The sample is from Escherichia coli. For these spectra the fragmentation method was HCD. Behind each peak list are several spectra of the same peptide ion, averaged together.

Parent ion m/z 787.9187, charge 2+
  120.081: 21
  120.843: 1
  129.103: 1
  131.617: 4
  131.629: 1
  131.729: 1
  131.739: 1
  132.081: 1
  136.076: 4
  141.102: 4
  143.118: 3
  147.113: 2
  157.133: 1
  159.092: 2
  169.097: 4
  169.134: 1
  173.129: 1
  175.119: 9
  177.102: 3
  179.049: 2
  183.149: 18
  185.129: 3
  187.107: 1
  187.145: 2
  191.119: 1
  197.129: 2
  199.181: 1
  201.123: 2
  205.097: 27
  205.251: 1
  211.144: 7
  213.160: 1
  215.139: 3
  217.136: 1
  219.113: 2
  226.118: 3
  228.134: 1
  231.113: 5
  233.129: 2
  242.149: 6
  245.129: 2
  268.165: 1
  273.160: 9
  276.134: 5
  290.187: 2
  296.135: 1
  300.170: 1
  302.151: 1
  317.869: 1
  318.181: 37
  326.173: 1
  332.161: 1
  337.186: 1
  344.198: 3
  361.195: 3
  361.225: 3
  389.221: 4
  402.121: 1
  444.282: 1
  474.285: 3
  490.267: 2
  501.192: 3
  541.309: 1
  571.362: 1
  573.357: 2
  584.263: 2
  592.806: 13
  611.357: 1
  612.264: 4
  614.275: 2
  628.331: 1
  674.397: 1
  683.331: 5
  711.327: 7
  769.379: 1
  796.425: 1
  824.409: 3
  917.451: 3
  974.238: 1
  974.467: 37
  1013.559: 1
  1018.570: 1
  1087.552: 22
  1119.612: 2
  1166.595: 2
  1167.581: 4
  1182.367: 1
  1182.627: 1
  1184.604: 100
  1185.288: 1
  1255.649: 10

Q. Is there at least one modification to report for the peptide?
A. No, nothing to report.

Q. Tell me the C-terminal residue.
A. Arginine [R].

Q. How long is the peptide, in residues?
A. The peptide is 14 residues long.

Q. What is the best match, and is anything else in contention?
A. FGLAPLGCGWVIWR
Confidence in the match: confident

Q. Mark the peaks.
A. imm F = 120.08, imm W = 159.09, y1 = 175.12, a2 = 177.10, b2 = 205.10, internal GLA = 242.15, internal PLG = 268.17, a3 = 290.19, b3-H2O = 300.17, b3 = 318.18, y2 = 361.20, a4 = 361.23, b4 = 389.22, y3 = 474.29, y4 = 573.36, internal PLGCGW = 614.28

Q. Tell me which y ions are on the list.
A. y1, y2, y3 and y4.